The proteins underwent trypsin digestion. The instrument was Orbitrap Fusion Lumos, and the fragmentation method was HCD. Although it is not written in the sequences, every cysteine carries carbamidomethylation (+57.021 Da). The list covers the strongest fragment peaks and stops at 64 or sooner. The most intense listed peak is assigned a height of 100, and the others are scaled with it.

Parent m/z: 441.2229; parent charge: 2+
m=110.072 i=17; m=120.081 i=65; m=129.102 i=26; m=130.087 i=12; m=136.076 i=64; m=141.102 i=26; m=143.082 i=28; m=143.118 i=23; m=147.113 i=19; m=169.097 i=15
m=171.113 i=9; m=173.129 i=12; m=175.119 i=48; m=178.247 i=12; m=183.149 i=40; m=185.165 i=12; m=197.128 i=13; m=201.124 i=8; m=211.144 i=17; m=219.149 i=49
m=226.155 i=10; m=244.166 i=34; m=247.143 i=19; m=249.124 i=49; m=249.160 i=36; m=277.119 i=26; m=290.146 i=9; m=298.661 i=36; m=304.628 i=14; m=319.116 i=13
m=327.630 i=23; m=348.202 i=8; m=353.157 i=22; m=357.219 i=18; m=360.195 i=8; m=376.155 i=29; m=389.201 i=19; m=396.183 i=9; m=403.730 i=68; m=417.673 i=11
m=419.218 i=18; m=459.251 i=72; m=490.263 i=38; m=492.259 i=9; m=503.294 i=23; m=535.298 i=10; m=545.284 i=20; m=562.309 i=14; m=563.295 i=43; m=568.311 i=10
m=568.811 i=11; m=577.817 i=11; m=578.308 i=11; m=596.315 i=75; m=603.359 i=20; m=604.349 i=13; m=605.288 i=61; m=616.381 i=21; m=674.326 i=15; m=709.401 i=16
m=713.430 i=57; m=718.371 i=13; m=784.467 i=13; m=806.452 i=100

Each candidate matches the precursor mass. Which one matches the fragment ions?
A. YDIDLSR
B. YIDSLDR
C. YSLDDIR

Answer: B (YIDSLDR). Matched b and y ions stand at 3 for A, 5 for B and 2 for C.

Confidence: 99%
Assignments:
m/z 136.076: Y immonium
m/z 175.119: y1
m/z 249.160: a2
m/z 290.146: y2
m/z 490.263: y4
m/z 605.288: y5
m/z 718.371: y6
Probable second peptide in the scan: PAPLQSLR, charge 2, m/z 441.26; its peaks: b2 169.097, y4 503.294, y5 616.381, y6 713.430, y7 784.467